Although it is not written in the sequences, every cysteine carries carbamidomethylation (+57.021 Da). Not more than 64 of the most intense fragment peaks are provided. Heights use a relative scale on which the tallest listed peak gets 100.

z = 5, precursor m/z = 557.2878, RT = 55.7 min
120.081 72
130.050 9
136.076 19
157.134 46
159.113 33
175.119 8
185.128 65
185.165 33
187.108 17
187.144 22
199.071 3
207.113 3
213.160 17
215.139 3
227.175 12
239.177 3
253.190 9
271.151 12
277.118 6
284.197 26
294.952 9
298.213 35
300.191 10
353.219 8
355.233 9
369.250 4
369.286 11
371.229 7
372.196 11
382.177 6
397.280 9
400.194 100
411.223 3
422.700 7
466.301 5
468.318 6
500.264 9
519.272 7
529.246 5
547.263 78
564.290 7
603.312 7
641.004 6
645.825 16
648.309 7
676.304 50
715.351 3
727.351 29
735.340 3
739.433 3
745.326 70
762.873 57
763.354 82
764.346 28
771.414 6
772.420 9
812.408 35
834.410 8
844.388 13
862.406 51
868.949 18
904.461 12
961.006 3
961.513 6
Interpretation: RNEFESVLALVAYYQMEHRASLR
Reliability: secure, 99%
Also possible: none
PTMs: none
Formula: C123H192N36O36S
Calculated mass: 2781.4021 Da
Error: +0.2 ppm
Explained intensity: 81%
Backbone bonds with an ion: 16 of 22
Organism: Homo sapiens
Order not fixed by the main ion series: R1-N2, M16-E17, H18-L22
Fragment annotation:
120.081 72 imm. F
130.050 9 ?
136.076 19 imm. Y
157.134 46 int LA-CO
159.113 33 int SV-CO
175.119 8 y1
185.128 65 int LA
185.165 33 int VL-CO
187.108 17 int SV
187.144 22 ?
199.071 3 ?
207.113 3 ?
213.160 17 int VL
215.139 3 ?
227.175 12 ?
239.177 3 ?
253.190 9 ?
271.151 12 b2
277.118 6 int EF
284.197 26 int VLA
294.952 9 ?
298.213 35 int LAL
300.191 10 int SVL
353.219 8 ?
355.233 9 int ALVA
369.250 4 ?
369.286 11 ?
371.229 7 int SVLA
372.196 11 a3
382.177 6 b6^2
397.280 9 int VLAL
400.194 100 b3
411.223 3 ?
422.700 7 b7-H2O^2
466.301 5 ?
468.318 6 ?
500.264 9 y8^2
519.272 7 ?
529.246 5 b4-H2O
547.263 78 b4
564.290 7 y9^2
603.312 7 y15^3
641.004 6 y16^3
645.825 16 y10^2
648.309 7 a5
676.304 50 b5
715.351 3 ?
727.351 29 y11^2
735.340 3 ?
739.433 3 y6
745.326 70 b6-H2O
762.873 57 y12^2
763.354 82 ?
764.346 28 ?
771.414 6 ?
772.420 9 ?
812.408 35 y13^2
834.410 8 a7
844.388 13 b7-H2O
862.406 51 b7
868.949 18 y14^2
904.461 12 y15^2
961.006 3 y16^2
961.513 6 y16^2+i

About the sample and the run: Sample: Homo sapiens. The digest was prepared with trypsin. Spectra were acquired by HCD fragmentation.